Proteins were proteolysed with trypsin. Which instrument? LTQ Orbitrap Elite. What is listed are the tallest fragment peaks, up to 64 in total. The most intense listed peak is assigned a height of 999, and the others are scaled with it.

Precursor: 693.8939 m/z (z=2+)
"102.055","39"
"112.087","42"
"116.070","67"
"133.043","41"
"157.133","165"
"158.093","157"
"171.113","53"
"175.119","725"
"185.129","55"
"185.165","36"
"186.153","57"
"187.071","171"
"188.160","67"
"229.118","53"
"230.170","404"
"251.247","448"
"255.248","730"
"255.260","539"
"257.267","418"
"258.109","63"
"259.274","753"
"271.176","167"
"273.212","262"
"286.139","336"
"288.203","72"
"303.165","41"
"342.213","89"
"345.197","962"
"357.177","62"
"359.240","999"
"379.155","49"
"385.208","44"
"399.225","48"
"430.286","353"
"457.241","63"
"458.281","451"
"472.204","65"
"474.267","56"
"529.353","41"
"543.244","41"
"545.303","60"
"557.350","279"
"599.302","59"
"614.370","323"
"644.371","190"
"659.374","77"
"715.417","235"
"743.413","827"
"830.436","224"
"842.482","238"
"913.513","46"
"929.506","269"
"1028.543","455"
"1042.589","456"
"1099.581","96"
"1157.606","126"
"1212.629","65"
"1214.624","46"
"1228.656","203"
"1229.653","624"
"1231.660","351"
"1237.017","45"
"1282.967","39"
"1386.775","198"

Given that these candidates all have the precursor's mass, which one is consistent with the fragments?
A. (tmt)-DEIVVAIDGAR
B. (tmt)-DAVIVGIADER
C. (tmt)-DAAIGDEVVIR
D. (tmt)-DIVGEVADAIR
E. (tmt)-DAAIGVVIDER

Choice D, (tmt)-DIVGEVADAIR. The number of matched b and y ions is 3 for A, 3 for B, 5 for C, 18 for D and 3 for E.

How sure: very strong
What each peak is: 102.055 = imm E; 112.087 = imm R-NH3; 157.133 = internal AI-CO; 158.093 = y1-NH3; 171.113 = internal VA; 175.119 = y1; 185.129 = internal AI; 187.071 = internal GE; 229.118 = internal EV; 230.170 = tag ion; 258.109 = internal ADA; 271.176 = y2-NH3; 286.139 = internal VGE; 288.203 = y2; 342.213 = y3-NH3; 345.197 = b1; 357.177 = internal GEVA; 359.240 = y3; 385.208 = internal VGEV; 399.225 = internal IVGE; 430.286 = a2; 457.241 = y4-NH3; 458.281 = b2; 474.267 = y4; 529.353 = a3; 545.303 = y5; 557.350 = b3; 614.370 = b4; 644.371 = y6; 715.417 = a5; 743.413 = b5; 830.436 = y8; 842.482 = b6; 913.513 = b7; 929.506 = y9; 1028.543 = b8; 1042.589 = y10; 1099.581 = b9; 1386.775 = prec